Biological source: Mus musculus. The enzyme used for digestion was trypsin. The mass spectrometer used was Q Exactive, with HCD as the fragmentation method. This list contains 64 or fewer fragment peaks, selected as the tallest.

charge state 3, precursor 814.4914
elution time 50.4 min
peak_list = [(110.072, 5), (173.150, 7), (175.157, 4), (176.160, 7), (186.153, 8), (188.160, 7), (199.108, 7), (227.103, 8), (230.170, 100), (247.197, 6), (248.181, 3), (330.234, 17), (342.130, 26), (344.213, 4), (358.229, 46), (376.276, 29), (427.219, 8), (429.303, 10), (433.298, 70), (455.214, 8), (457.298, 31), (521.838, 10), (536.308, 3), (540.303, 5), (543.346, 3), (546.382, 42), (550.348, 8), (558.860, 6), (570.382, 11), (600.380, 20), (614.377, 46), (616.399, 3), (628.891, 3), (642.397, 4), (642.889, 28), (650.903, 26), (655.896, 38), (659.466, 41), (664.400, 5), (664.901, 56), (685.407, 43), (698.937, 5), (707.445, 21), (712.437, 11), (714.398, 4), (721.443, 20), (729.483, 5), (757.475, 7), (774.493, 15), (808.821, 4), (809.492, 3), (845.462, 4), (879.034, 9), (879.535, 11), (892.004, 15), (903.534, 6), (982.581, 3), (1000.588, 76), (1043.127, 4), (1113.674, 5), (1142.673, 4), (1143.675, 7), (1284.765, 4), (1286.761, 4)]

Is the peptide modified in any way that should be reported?
Yes - a TMT 6/10/11-plex tag on the N-terminus, a TMT 6/10/11-plex tag on K5 and a TMT 6/10/11-plex tag on K16.

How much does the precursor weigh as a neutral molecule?
2440.452 Da, where the mass equals 3 times (m/z − 1.00728).

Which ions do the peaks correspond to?
199.108 = int PE-CO, 227.103 = int PE, 230.170 = cleaved tag, 330.234 = y4²⁺, 342.130 = int PED, 358.229 = b1, 376.276 = y1, 429.303 = a2, 433.298 = y2, 455.214 = int IPED, 457.298 = b2, 521.838 = b5²⁺, 543.346 = int K(tmt)GQ, 546.382 = y3, 550.348 = b6²⁺, 570.382 = b3, 614.377 = b7²⁺, 655.896 = b8-H2O²⁺, 659.466 = y4, 664.901 = b8²⁺, 685.407 = b4, 712.437 = b9-H2O²⁺, 721.443 = b9²⁺, 774.493 = y5, 808.821 = precursor-NH3³⁺, 879.034 = y12²⁺, 879.535 = y12²⁺ M+1, 892.004 = b12²⁺, 903.534 = y6, 982.581 = y7-H2O, 1000.588 = y7, 1113.674 = y8

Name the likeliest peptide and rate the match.
(tmt)-QVIDK(tmt)GQTIPEDILGK(tmt) (confident, 99%)

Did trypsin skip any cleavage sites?
Missed sites: 1, after K5.

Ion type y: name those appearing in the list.
y1, y2, y3, y4, y5, y6, y7, y8 and y12.

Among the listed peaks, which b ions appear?
b1, b2, b3, b4, b5, b6, b7, b8, b9 and b12.